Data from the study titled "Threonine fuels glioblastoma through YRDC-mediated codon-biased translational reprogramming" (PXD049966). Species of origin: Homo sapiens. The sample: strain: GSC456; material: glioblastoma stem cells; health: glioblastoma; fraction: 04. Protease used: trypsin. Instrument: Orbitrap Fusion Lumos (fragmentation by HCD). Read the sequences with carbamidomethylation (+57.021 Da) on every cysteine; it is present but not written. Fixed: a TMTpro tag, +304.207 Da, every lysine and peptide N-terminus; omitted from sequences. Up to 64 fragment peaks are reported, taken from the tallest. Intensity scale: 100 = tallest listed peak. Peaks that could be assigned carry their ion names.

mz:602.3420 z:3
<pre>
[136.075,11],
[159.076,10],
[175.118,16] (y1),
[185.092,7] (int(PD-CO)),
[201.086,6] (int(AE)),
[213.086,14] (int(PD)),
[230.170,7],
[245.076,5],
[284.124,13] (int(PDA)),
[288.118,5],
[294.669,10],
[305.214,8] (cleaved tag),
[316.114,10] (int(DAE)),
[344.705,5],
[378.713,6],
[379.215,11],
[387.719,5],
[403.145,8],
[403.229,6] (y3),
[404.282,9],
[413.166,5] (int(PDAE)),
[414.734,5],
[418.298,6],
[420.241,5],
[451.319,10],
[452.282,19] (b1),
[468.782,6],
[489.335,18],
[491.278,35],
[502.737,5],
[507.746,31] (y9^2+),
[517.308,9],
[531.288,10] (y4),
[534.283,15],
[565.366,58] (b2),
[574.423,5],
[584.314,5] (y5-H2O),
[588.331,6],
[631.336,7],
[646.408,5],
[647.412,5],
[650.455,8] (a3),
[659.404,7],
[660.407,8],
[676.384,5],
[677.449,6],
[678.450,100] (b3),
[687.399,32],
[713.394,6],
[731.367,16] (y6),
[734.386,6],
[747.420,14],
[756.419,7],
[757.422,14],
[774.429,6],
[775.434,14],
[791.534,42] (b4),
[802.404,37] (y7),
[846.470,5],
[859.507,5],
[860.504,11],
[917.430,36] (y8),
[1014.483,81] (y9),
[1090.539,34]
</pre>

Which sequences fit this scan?
1. FLLLPDAEAQLDR	confident, 99%

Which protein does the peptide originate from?
Transmembrane protein 128 (TMEM128, Q5BJH2), residues 14 to 26.